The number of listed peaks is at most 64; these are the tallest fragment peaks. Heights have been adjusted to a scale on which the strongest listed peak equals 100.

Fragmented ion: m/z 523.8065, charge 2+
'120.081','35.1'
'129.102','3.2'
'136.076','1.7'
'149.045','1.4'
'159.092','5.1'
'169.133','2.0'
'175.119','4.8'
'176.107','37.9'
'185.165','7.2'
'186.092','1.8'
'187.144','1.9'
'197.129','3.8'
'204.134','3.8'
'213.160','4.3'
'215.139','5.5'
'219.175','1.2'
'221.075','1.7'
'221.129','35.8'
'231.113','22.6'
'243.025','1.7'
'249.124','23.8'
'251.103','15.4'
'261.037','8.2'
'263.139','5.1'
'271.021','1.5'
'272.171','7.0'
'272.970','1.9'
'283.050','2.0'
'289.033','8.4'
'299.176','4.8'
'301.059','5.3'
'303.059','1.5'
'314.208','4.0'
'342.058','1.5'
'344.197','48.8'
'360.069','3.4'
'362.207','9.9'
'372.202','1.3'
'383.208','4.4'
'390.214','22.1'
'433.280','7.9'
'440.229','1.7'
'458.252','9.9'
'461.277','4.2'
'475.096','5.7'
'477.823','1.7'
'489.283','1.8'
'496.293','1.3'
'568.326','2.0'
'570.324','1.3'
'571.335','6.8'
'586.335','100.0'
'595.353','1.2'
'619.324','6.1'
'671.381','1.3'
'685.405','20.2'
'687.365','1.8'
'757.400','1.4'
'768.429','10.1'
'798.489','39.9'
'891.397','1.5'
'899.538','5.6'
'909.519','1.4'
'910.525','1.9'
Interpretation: FTLVPVWGK 0.99
Modified residues: none
Formula: C53H79N11O11
Calculated mass: 1045.5961 Da
Backbone bonds with an ion: 7 of 8
Protein's organism: Homo sapiens
Precursor neutral mass: 1045.598 Da
Residues the ladder does not order: G8-K9
Fragment ions: 120.081: immonium F; 129.102: y1-H2O; 159.092: immonium W; 169.133: internal VP-CO; 185.165: internal LV-CO; 187.144: internal TL-CO; 197.129: internal VP; 204.134: y2; 213.160: internal LV; 215.139: internal TL; 221.129: a2; 231.113: b2-H2O; 249.124: b2; 314.208: internal TLV; 344.197: b3-H2O; 362.207: b3; 372.202: y3-H2O; 383.208: internal PVW; 390.214: y3; 433.280: a4; 440.229: internal PVWG; 461.277: b4; 489.283: y4; 586.335: y5; 685.405: y6; 798.489: y7; 899.538: y8

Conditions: Source organism: Homo sapiens. Fragmentation used: HCD.